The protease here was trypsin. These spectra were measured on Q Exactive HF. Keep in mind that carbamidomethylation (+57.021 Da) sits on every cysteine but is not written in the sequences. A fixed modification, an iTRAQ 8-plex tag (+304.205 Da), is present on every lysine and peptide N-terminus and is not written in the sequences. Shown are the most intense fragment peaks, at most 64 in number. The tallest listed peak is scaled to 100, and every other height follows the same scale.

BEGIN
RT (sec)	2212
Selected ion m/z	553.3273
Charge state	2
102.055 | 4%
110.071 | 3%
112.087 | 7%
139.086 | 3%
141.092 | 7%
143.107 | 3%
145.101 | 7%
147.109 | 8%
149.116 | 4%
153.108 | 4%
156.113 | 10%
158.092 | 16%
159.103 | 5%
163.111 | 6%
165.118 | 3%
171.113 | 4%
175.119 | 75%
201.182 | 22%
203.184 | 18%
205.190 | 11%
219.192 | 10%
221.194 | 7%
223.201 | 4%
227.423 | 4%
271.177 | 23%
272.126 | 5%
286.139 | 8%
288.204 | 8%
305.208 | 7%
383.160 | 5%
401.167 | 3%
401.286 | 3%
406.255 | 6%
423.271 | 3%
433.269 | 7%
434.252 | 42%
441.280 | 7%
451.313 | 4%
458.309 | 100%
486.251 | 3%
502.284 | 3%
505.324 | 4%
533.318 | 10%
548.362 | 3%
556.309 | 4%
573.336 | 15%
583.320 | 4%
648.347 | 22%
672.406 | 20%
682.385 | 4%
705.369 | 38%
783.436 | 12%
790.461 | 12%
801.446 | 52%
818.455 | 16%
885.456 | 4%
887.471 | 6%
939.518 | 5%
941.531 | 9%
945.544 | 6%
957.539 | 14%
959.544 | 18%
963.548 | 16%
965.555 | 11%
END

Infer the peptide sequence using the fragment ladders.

Precursor m/z 553.3273 at 2+ works out to 1104.640 Da neutral mass.

y ladder as read from the C-terminus, with water plus a proton (19.018) as the base:
y1 175.119: +156.101 = R
y2 288.204: +113.085 = L/I
y3 401.286: +113.082 = L/I
y4 458.309: +57.023 = G
y5 573.336: +115.027 = D
y6 672.406: +99.070 = V
Spacing between the final y ion and MH+: 433.24 = E with the terminal +304.21

Stepping through the b ions from the N-terminus, beginning from a proton (1.007):
b1 434.252: +433.245 = E with the terminal +304.21
b2 533.318: +99.066 = V
b3 648.347: +115.029 = D
b4 705.369: +57.022 = G
b5 818.455: +113.086 = L/I
Beyond the last b ion, up to the whole peptide (MH+, less water): 269.18 = tentatively L/I + R, order unknown

For the matched peptide, EVDGLLR, the calculated mass is 1104.645 Da. The masses do not tell L from I, so that choice is not read from the ladders.

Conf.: firm
Labelled peaks: 102.055: imm E | 112.087: imm R-17 | 158.092: y1-17 | 171.113: int(GL) | 175.119: y1 | 271.177: y2-17 | 272.126: int(VDG) | 286.139: int(DGL) | 288.204: y2 | 401.286: y3 | 406.255: a1 | 434.252: b1 | 441.280: y4-17 | 458.309: y4 | 505.324: a2 | 533.318: b2 | 556.309: y5-17 | 573.336: y5 | 648.347: b3 | 672.406: y6 | 705.369: b4 | 790.461: a5 | 818.455: b5